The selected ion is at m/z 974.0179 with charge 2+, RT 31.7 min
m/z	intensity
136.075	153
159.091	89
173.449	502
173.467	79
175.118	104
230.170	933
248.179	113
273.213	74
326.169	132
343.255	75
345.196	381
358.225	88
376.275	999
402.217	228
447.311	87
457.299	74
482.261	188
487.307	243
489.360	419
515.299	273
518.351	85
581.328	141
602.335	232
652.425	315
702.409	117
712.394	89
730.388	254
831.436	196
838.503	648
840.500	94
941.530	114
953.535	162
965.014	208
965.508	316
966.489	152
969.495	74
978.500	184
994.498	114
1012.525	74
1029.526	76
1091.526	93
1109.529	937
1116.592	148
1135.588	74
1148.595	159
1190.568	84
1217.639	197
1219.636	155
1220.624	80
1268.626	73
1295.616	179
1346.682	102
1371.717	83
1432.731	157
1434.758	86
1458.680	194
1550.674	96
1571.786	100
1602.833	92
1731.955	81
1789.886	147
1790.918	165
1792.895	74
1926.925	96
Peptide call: (+229.16)-DGLSQTYDWYLK(+229.16)
Confidence: 0.99
Modifications: a TMT 6/10/11-plex tag on the N-terminus and a TMT 6/10/11-plex tag on K12; Elemental formula: C85[13C]8H137N17[15N]2O26; Calculated mass: 1946.0191 Da; Precursor mass error: +1.1 ppm; Bonds covered: 11 of 11; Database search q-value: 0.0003; Neutral mass: 1946.021 Da
Assigned peaks: 136.075 is immonium Y, 159.091 is immonium W, 230.170 is whole tag, 345.196 is b1, 376.275 is y1, 402.217 is b2, 487.307 is a3, 489.360 is y2, 515.299 is b3, 602.335 is b4, 652.425 is y3, 712.394 is b5-H2O, 730.388 is b5, 831.436 is b6, 838.503 is y4, 953.535 is y5, 965.014 is p-H2O^2+, 965.508 is p-NH3^2+, 994.498 is b7, 1091.526 is b8-H2O, 1109.529 is b8, 1116.592 is y6, 1217.639 is y7, 1295.616 is b9, 1432.731 is y9, 1458.680 is b10, 1602.833 is y11

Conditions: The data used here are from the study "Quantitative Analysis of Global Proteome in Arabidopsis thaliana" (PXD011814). Source species: Arabidopsis thaliana. enzyme=trypsin. The spectra come from Q Exactive, and fragmentation was by HCD.